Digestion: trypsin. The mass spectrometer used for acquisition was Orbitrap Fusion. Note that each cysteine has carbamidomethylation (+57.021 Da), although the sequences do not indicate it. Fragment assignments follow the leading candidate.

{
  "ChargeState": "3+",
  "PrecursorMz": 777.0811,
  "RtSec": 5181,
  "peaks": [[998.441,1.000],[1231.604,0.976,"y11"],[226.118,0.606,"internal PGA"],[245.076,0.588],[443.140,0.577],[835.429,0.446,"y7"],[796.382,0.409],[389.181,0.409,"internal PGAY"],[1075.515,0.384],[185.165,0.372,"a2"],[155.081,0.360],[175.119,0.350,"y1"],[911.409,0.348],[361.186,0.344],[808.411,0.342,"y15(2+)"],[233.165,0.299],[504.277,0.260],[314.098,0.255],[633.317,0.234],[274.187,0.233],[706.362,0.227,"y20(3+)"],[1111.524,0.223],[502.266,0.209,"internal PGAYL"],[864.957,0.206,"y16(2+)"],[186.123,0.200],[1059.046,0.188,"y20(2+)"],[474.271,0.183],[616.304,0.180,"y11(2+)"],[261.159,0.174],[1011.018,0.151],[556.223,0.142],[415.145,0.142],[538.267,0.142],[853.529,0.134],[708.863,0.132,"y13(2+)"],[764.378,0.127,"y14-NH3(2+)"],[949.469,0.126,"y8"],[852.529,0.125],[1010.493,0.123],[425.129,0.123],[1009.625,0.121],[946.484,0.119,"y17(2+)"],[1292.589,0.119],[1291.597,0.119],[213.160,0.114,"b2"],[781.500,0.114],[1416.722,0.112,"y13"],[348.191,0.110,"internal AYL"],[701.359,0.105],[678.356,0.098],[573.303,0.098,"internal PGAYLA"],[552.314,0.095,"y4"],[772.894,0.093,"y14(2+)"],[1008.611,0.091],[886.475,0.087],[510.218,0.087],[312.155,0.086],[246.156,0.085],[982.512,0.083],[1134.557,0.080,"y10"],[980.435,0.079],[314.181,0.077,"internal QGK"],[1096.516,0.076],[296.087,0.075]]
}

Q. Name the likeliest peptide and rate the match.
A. VLPGAYLAQGKPGQNPGETYIR
Probability correct: 0.99
Lower-ranked matches: n/a